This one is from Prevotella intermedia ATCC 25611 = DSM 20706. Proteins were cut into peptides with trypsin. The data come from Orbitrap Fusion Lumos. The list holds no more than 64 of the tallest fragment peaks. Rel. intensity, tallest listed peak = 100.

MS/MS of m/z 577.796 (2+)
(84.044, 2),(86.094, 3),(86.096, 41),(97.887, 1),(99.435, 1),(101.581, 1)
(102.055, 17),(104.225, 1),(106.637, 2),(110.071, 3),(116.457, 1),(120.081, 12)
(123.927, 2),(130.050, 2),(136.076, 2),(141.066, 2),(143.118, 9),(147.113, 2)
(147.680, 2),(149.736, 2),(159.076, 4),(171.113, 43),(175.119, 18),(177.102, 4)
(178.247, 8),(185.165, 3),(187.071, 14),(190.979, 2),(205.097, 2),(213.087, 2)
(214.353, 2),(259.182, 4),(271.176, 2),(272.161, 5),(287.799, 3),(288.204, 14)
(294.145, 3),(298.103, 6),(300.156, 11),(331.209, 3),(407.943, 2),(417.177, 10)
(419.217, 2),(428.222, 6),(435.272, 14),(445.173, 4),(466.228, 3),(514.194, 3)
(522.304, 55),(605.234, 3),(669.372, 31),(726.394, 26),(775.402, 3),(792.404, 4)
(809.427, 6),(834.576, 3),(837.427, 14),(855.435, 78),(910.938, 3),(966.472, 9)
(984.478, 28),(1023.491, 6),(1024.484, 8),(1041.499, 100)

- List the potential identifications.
  LGEEGFSFLR
Posterior probability: 99%

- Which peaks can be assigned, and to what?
  E-H2O immonium at 84.04, L/I immonium at 86.10, E immonium at 102.06, F immonium at 120.08, a2 at 143.12, internal GE-CO at 159.08, b2 at 171.11, y1 at 175.12, internal GF-CO at 177.10, internal GE at 187.07, internal GF at 205.10, y2-NH3 at 271.18, a3 at 272.16, y2 at 288.20, b3 at 300.16, y7-H2O++ at 419.22, y7++ at 428.22, y3 at 435.27, y4 at 522.30, y5 at 669.37, y6 at 726.39, y7-H2O at 837.43, y7 at 855.44, y8-H2O at 966.47, y8 at 984.48, y9-H2O at 1023.49, y9 at 1041.50

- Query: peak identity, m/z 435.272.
  The peak at m/z 435.272 comes from y3, that is, the last 3 residues (FLR), charge 1+.

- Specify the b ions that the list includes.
  b2 and b3.

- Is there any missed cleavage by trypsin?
  Zero missed sites.